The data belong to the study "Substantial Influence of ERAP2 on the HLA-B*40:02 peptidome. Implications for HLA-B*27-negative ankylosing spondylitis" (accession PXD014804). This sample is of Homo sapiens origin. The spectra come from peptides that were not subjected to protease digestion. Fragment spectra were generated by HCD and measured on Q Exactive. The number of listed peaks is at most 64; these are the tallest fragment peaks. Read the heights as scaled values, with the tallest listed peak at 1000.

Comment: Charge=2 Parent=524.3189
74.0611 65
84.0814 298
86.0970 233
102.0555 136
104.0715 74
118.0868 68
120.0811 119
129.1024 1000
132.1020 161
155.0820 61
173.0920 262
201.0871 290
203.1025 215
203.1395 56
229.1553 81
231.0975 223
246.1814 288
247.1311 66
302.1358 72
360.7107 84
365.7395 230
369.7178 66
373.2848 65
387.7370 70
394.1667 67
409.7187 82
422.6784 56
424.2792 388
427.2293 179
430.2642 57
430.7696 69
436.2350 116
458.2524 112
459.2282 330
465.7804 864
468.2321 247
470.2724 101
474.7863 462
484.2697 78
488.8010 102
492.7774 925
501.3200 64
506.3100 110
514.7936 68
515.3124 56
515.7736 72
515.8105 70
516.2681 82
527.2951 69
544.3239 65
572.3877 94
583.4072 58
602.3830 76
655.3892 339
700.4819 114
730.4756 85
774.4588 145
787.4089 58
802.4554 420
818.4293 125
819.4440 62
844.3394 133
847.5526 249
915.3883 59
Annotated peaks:
118.0868	y1 +V
246.1814	y2 +K
572.3877	y5 +RAV
700.4819	y6 +K
847.5526	y7 +F
424.2792	y7^2+
488.8010	y8^2+ +E
201.0871	b2 +AE
802.4554	b7
465.7804	b8^2+ +K
229.1553	y2-NH3
459.2282	b4-NH3
173.0920	a2
774.4588	a7
515.3124	precursor-H2O^2+
515.8105	precursor-NH3^2+
84.0814	immonium K-NH3
102.0555	immonium E
120.0811	immonium F
Interpretation: AEFKRAVKV, probability 0.99
Calculated monoisotopic mass: 1046.6237 Da | Mass error: -0.4 ppm | Share of listed intensity explained: 39% | Bonds covered: 6 of 8 | Source protein: Calcium uptake protein 2, mitochondrial (MICU2, Q8IYU8) | Species: Homo sapiens | Neutral mass: 1046.623 Da
Probably mixed in: REIAGKM[Oxidation]DL (2+), giving y1 132.1020, y2 247.1311, y3 394.1667, b4 470.2724, b5 527.2951, b6 655.3892